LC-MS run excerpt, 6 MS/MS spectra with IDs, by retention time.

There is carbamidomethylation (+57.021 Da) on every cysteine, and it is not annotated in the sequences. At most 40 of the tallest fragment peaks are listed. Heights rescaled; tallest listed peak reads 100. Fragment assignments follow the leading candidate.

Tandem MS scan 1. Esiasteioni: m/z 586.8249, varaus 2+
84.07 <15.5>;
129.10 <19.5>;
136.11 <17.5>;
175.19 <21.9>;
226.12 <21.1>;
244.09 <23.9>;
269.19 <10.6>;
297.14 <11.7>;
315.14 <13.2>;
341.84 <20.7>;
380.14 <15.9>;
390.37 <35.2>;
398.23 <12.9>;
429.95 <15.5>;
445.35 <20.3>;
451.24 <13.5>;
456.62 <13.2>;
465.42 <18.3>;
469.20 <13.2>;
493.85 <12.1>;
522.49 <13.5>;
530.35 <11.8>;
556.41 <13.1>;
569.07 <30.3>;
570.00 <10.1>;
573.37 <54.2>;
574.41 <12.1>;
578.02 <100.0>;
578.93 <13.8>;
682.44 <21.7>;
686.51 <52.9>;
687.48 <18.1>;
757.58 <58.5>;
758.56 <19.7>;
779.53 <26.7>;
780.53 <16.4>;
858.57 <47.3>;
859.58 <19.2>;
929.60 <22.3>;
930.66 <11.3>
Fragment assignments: {"y1 +R": 175.19, "y4 +AAK": 445.35, "y5 +Q": 573.37, "y6 +I": 686.51, "y7 +A": 757.58, "y8 +T": 858.57, "y8(2+)": 429.95, "y9 +A": 929.60, "y9(2+)": 465.42, "y10(2+) +N": 522.49, "b2 +EN": 244.09, "b3 +A": 315.14, "y5-NH3": 556.41, "b2-H2O": 226.12, "b3-H2O": 297.14, "b4-H2O": 398.23, "b5-H2O": 469.20, "precursor-H2O(2+)": 578.02, "y5 isotope": 574.41, "y6 isotope": 687.48, "y7 isotope": 758.56, "y8 isotope": 859.58, "y9 isotope": 930.66}
Call: ENATAIQAAKR, confident, 99%
Modified residues: none; Error: +3.7 ppm; Bonds covered: 8 of 10; Source protein: Uncharacterized protein (TGME49_225020, S8G5Q1); Location: 396-406; Protein's organism: Toxoplasma gondii; Stretches of unproven order: A8-K10

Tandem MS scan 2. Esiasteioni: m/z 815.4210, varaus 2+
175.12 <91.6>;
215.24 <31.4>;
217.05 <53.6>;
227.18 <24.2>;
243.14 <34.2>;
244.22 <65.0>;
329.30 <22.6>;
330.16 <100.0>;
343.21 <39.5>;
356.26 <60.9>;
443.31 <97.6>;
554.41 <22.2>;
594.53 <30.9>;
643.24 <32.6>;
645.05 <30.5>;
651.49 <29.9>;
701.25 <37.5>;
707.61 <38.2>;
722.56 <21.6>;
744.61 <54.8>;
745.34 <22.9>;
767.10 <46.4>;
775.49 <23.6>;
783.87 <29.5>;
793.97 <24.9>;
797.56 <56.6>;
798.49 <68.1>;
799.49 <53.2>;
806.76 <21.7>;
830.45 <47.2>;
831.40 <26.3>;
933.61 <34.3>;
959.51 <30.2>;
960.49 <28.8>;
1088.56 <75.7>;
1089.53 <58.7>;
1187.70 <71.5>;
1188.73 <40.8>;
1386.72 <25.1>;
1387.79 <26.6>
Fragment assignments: {"y1 +R": 175.12, "y3 +PA": 343.21, "y7": 830.45, "y8 +E": 959.51, "y9 +E": 1088.56, "y10 +V": 1187.70, "y10(2+)": 594.53, "y12(2+) +LL": 707.61, "b2 +SE": 217.05, "b3 +L": 330.16, "b4 +L": 443.31, "y5-H2O": 554.41, "precursor-H2O(2+)": 806.76, "y7 isotope": 831.40, "y9 isotope": 1089.53, "y10 isotope": 1188.73}
Call: SELLVEEEETKPAR, confident, 99%
Modified residues: none; Error: +1.1 ppm; Bonds covered: 8 of 13; Source protein: Transmembrane protein (TGME49_204310, S8GDY9); Location: 2060-2073; Protein's organism: Toxoplasma gondii; Stretches of unproven order: S1-E2, E8-K11, P12-A13

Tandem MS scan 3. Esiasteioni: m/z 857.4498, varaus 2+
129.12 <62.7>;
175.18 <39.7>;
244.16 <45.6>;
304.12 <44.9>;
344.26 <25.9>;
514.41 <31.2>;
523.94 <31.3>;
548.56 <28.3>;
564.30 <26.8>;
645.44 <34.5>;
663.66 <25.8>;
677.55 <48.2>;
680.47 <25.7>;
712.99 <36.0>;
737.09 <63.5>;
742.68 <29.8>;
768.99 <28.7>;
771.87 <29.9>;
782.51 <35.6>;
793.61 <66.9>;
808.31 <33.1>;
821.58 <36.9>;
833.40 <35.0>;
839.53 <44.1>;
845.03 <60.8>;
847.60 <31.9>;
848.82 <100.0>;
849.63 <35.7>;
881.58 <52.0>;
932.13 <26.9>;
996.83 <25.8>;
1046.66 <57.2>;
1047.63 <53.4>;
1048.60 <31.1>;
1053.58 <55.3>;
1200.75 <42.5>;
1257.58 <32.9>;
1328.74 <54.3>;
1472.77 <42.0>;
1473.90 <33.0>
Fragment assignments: {"y1 +R": 175.18, "y2 +E": 304.12, "y5 +LVE": 645.44, "y6 +H": 782.51, "y7 +V": 881.58, "y9 +GD": 1053.58, "y10 +F": 1200.75, "y12 +GA": 1328.74, "y14 +GS": 1472.77, "y14(2+)": 737.09, "y15(2+) +L": 793.61, "b6": 514.41, "b9 +FGD": 833.40, "precursor-H2O(2+)": 848.82, "y14 isotope": 1473.90}
Call: KLGSGAFGDVHLVEER, confident, 99%
Modified residues: none; Error: +0.3 ppm; Bonds covered: 10 of 15; Source protein: non-specific serine/threonine protein kinase (CDPK6, S8EQY1); Location: 1042-1057; Protein's organism: Toxoplasma gondii; Stretches of unproven order: G3-S4, G5-A6, G8-D9, L12-E14

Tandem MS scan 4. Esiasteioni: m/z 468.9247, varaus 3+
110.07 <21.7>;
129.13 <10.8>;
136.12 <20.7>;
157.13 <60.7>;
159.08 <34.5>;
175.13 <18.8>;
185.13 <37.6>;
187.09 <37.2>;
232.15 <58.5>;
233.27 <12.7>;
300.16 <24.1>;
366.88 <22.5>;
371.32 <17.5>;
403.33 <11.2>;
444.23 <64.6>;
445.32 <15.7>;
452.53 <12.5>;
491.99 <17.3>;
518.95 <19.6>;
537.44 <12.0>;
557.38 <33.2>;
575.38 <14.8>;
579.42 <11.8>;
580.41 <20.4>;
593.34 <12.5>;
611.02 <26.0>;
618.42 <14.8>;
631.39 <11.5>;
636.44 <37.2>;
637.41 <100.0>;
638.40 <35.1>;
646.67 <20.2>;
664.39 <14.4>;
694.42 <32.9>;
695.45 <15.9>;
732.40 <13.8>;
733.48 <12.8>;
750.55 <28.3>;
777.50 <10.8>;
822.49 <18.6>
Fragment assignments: {"y1 +R": 175.13, "y2 +G": 232.15, "y4 +PD": 444.23, "y5 +I": 557.38, "y6 +H": 694.42, "y7 +Q": 822.49, "y9(2+) +DV": 518.95, "y10(2+) +L": 575.38, "y11(2+) +A": 611.02, "y12(2+) +A": 646.67, "b2 +LA": 185.13, "a2 or y1-H2O": 157.13, "imm(H)": 110.07, "y4 isotope": 445.32, "y6 isotope": 695.45}
Call: LAALDVQHIPDGR, confident, 99%
Modified residues: none; Error: +0.1 ppm; Bonds covered: 10 of 12; Source protein: Myosin J (TGME49_257470, A0A125YHI7); Location: 1221-1233; Protein's organism: Toxoplasma gondii; Stretches of unproven order: D5-V6, P10-D11

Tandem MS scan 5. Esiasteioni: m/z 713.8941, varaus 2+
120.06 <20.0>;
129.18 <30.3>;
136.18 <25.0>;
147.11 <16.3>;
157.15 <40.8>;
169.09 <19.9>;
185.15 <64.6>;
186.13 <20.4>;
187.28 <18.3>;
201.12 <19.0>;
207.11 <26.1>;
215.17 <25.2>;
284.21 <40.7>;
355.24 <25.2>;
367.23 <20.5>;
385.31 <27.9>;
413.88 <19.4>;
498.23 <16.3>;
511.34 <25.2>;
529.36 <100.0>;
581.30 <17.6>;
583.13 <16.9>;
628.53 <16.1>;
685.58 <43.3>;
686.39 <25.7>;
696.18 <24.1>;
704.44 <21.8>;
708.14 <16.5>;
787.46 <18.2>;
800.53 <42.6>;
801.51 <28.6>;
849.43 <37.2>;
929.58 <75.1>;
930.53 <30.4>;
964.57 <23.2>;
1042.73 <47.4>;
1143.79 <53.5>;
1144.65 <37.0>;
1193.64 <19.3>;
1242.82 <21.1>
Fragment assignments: {"y1 +K": 147.11, "y5": 529.36, "y6 +V": 628.53, "y7 +G": 685.58, "y8 +D": 800.53, "y9 +E": 929.58, "y10 +L": 1042.73, "y11 +T": 1143.79, "y12 +V": 1242.82, "b2 +AI": 185.15, "b3 +V": 284.21, "b4 +T": 385.31, "b5 +L": 498.23, "y1-H2O": 129.18, "y5-H2O": 511.34, "b4-H2O": 367.23, "a2": 157.15, "y9 isotope": 930.53, "y11 isotope": 1144.65}
Call: AIVTLEDGVPDAVK, confident, 99%
Modified residues: none; Error: +1.5 ppm; Bonds covered: 9 of 13; Source protein: Large ribosomal subunit protein uL23m (TGME49_260660, A0A125YSK9); Location: 100-113; Protein's organism: Toxoplasma gondii; Stretches of unproven order: A1-I2, P10-V13

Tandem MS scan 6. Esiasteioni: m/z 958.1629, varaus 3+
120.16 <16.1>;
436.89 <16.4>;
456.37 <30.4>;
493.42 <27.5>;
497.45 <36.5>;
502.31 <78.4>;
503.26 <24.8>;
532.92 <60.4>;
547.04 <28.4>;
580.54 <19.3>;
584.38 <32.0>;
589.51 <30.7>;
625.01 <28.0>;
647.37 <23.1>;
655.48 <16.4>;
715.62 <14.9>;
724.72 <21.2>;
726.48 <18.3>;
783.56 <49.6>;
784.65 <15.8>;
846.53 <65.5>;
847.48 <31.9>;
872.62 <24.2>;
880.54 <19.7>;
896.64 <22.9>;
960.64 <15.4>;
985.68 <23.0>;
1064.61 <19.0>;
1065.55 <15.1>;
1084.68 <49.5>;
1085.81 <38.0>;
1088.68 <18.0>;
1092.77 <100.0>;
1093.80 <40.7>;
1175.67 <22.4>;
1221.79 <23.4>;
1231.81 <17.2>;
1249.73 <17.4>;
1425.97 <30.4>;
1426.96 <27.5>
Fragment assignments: {"y4": 456.37, "y6 +GA": 584.38, "y7 +A": 655.48, "y8 +A": 726.48, "y9 +G": 783.56, "y10 +L": 896.64, "y12 +PV": 1092.77, "y12(2+)": 547.04, "y13 +E": 1221.79, "y15 +GF": 1425.97, "b9": 880.54, "b10(2+) +I": 497.45, "b11 +A": 1064.61, "b11(2+)": 532.92, "b12(2+) +L": 589.51, "b13(2+) +A": 625.01, "b15(2+) +QA": 724.72, "b15-H2O(2+)": 715.62, "imm(F)": 120.16, "y9 isotope": 784.65, "b11 isotope": 1065.55, "y12 isotope": 1093.80, "y15 isotope": 1426.96}
Call: QPCPDPGAGIALAQAGFEPVLGAAGAPALR, fairly confident, 90%
Modified residues: only the fixed ones; Error: -1.1 ppm; Bonds covered: 14 of 29; Source protein: Uncharacterized protein (TGME49_244470, S8GFE9); Location: 296-325; Protein's organism: Toxoplasma gondii; Stretches of unproven order: Q1-G9, Q14-A15, G16-F17, P19-V20, G25-A26, P27-R30

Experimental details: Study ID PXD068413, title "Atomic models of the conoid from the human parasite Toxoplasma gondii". Sample organism: Toxoplasma gondii. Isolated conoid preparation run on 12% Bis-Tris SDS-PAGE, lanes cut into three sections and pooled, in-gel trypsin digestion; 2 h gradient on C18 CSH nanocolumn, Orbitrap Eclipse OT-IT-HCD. The proteins underwent trypsin digestion. The instrument was Orbitrap Eclipse. Expect fragment mass errors of up to 0.5 m/z.